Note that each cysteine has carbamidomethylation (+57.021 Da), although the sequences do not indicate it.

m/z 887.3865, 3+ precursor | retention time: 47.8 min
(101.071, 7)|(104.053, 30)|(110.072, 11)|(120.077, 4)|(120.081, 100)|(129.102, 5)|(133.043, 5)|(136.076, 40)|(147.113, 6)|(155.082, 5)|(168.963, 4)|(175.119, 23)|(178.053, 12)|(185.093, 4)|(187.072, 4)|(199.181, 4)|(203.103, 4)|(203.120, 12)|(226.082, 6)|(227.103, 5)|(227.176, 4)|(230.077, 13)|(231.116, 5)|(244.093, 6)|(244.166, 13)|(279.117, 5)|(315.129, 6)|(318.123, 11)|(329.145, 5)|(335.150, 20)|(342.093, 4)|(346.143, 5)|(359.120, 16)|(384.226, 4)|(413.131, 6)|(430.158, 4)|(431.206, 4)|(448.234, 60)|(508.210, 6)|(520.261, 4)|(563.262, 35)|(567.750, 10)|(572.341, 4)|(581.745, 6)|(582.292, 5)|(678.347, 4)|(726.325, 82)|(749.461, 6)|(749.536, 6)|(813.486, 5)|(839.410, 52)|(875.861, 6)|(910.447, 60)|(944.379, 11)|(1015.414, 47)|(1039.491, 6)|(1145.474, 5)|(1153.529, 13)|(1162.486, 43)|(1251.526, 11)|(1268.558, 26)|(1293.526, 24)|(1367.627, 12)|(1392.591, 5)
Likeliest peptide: TTLEHSDCAFMVDNEAIYDICR
Estimated probability: 0.85
Other possibilities: TTLEHSDCAFMVDNEAIYDLCR, 0.15
Modified residues: only the fixed ones | Theoretical neutral mass: 2659.1353 Da | Explained intensity: 87%
Ion assignments under the best match: 175.119 y(1) | 335.150 y(2) | 448.234 y(3) | 563.262 y(4) | 726.325 y(5) | 839.410 y(6) | 910.447 y(7) | 1039.491 y(8) | 1153.529 y(9) | 1268.558 y(10) | 1367.627 y(11) | 203.103 b(2) | 582.292 b(5) | 944.379 b(8) | 1015.414 b(9) | 508.210 b(9)(2+) | 1162.486 b(10) | 581.745 b(10)(2+) | 1293.526 b(11) | 1392.591 b(12) | 875.861 b(15)(2+) | 318.123 y(2)-17 | 431.206 y(3)-17 | 1251.526 y(10)-17 | 185.093 b(2)-18 | 203.120 MV-28 internal | 226.082 NE-18 internal | 230.077 DN internal | 231.116 MV internal | 244.093 NE internal | 279.117 FM internal | 315.129 NEA internal | 329.145 VDN internal | 346.143 MVD internal | 359.120 DNE internal | 430.158 DNEA internal | 104.053 immonium M | 110.072 immonium H | 120.081 immonium F | 133.043 immonium C(cam) | 136.076 immonium Y

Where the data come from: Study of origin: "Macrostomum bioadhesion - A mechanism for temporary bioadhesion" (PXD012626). The biological material was derived from Macrostomum lignano. Digested with trypsin. Fragmentation: HCD; instrument: Q Exactive.